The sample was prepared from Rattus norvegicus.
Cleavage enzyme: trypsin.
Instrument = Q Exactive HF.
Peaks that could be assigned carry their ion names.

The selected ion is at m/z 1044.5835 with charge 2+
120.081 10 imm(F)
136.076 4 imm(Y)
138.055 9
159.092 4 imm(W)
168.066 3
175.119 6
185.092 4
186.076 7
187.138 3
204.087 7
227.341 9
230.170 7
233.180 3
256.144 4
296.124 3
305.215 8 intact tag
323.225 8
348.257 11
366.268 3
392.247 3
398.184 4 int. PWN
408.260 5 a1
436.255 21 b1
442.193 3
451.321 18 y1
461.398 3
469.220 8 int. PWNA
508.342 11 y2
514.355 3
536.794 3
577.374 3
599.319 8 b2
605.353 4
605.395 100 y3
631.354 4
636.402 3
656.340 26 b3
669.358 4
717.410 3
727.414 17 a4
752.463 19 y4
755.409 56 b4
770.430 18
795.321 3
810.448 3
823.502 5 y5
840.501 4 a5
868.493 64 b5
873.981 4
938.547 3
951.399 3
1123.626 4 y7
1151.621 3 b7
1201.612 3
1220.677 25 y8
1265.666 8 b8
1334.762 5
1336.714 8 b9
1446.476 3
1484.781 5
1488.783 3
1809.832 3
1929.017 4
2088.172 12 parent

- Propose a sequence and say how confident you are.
  (tmtpro)-MYGVLPWNAFPGK(tmtpro) - 99%

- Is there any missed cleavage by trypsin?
  The peptide contains none.

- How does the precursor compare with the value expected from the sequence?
  From the calculated m/z, 1044.5834, an error of +0.1 ppm follows.